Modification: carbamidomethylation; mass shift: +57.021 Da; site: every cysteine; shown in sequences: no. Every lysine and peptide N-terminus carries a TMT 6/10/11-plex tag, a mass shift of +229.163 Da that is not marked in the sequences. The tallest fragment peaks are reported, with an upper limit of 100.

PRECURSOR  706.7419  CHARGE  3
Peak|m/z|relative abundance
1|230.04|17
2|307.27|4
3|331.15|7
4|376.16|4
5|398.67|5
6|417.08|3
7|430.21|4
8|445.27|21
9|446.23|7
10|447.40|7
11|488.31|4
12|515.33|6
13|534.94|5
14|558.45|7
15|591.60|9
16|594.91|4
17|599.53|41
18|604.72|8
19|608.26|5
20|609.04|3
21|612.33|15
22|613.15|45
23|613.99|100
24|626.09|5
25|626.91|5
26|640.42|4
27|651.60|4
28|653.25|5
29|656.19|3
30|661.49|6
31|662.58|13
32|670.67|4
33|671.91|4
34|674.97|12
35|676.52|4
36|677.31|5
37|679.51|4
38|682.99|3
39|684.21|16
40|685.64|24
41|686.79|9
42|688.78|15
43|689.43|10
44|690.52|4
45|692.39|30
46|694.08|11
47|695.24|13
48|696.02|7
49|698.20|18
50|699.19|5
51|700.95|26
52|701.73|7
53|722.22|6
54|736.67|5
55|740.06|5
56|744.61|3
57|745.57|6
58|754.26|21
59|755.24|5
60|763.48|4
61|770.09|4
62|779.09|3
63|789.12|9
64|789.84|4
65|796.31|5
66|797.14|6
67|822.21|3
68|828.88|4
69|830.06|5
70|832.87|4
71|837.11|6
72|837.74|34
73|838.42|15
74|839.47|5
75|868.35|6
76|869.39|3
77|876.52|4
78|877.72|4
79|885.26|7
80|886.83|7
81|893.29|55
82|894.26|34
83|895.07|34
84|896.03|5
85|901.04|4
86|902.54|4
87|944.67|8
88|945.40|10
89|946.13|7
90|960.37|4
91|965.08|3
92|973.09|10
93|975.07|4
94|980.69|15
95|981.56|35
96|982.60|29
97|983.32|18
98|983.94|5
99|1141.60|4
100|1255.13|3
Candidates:
1) TNPPTQKPPSPPVSGR	99%
Modified residues: only the fixed ones | Monoisotopic mass: 2117.1999 Da | Bonds covered: 8 of 15 | Precursor neutral mass: 2117.204 Da | Residues whose order the peaks leave open: P4-Q6, P9-S10, P12-R16
What each peak is: 331.15: b1, 398.67: y8(2+), 445.27: b2, 446.23: b2 isotope, 515.33: y5, 612.33: y6, 613.15: b7(2+), 700.95: prec-18(3+), 754.26: b10(2+), 789.12: y13(2+), 796.31: y8, 837.74: y14(2+), 868.35: b6, 869.39: b6 isotope, 893.29: y9, 894.26: y9 isotope

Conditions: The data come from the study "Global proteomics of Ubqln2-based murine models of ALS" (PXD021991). Organisms in this study: Homo sapiens and Mus musculus. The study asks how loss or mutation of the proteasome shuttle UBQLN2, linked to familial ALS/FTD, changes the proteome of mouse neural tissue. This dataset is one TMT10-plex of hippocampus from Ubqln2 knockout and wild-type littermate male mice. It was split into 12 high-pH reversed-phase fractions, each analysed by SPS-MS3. Recorded for this sample: material: hippocampus; tmt channels: Ubqln2 knockout and wild type littermates mixed; method: TMT10-plex SPS-MS3, Orbitrap Fusion; fraction: 8. Digested with trypsin. Note that fragmentation was by CID. Expect fragment mass errors of up to 0.5 m/z.